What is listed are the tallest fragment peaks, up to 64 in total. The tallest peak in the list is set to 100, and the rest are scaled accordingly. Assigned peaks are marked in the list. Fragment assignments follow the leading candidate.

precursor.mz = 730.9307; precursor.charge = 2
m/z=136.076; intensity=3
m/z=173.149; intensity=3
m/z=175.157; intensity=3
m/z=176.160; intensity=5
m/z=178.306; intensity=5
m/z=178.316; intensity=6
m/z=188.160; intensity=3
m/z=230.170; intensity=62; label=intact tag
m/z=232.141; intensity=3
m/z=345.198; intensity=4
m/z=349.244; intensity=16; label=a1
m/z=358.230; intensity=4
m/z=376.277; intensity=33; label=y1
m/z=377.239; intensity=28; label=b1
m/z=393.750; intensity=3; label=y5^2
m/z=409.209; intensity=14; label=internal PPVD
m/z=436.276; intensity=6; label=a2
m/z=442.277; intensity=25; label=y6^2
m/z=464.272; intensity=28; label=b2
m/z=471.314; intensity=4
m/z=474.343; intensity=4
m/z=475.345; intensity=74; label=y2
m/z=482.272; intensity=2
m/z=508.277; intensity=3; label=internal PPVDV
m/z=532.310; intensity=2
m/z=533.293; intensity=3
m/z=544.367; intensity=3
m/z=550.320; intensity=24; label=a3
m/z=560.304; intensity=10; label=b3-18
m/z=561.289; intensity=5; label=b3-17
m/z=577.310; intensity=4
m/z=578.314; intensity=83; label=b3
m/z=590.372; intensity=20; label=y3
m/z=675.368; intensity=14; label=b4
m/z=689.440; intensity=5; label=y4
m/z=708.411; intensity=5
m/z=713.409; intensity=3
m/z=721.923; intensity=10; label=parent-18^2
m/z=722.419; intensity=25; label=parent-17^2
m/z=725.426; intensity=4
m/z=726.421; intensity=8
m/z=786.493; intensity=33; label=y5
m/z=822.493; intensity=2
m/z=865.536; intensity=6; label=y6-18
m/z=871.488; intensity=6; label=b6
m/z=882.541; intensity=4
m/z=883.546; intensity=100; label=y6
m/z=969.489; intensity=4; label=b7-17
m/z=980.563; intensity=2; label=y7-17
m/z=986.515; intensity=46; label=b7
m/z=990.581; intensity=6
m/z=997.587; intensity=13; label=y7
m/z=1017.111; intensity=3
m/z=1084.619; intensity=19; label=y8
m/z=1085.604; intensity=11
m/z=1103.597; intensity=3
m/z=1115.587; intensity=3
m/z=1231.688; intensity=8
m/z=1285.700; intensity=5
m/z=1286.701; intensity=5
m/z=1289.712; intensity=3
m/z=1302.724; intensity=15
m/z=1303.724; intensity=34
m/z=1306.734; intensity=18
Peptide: (tmt)-FSNPPVDVK(tmt)
Conf.: almost certain, 99%
Other possibilities: none found
Modified residues: a TMT 6/10/11-plex tag on the N-terminus and a TMT 6/10/11-plex tag on K9; Molecular formula: C62[13C]8H111N13[15N]2O18; Precursor mass error: +1.9 ppm; Explained intensity: 78%; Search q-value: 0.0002; Neutral mass: 1459.847 Da; Order not shown by the fragments: none

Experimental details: The sample was obtained from Arabidopsis thaliana. The study asks how the phytochromobilin synthase gene HY2 takes part in the salt stress response of Arabidopsis. Seedlings of wild type (Col-4) and the hy2 mutant were treated with 200 mM NaCl or water (mock) for 5 h. Proteins were compared by TMT6-labelled quantitative proteomics with peptide pre-fractionation. Experimental condition: strain: Col-4; material: seedlings; genotype: wild type; medium: half-strength Murashige and Skoog, 1% sucrose, agar; fraction: 5. enzyme=trypsin. Measured on Orbitrap Fusion Lumos (HCD).